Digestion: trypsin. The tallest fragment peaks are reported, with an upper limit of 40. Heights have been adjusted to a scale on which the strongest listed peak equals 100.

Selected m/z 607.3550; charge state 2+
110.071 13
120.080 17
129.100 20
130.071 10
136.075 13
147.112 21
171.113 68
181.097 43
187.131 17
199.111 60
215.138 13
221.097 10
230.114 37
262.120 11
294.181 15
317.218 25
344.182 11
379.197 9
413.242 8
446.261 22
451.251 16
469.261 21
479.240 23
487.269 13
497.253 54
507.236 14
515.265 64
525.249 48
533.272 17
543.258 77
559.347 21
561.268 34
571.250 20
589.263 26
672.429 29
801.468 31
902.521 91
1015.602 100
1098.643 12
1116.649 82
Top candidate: PTLTEILEGLK (confidence 50%); or PTLTELLEGLK (confidence 50%)
The I/L forms fit the peaks equally well.
Explained peaks for the first candidate:
110.071 13 n/a
120.080 17 n/a
129.100 20 n/a
130.071 10 n/a
136.075 13 n/a
147.112 21 y1
171.113 68 a2
181.097 43 b2-H2O
187.131 17 n/a
199.111 60 b2
215.138 13 internal-TL
221.097 10 n/a
230.114 37 n/a
262.120 11 n/a
294.181 15 b3-H2O
317.218 25 y3
344.182 11 internal-LTE
379.197 9 n/a
413.242 8 b4
446.261 22 y4
451.251 16 n/a
469.261 21 n/a
479.240 23 n/a
487.269 13 n/a
497.253 54 n/a
507.236 14 n/a
515.265 64 n/a
525.249 48 n/a
533.272 17 n/a
543.258 77 n/a
559.347 21 y5
561.268 34 n/a
571.250 20 n/a
589.263 26 n/a
672.429 29 y6
801.468 31 y7
902.521 91 y8
1015.602 100 y9
1098.643 12 y10-H2O
1116.649 82 y10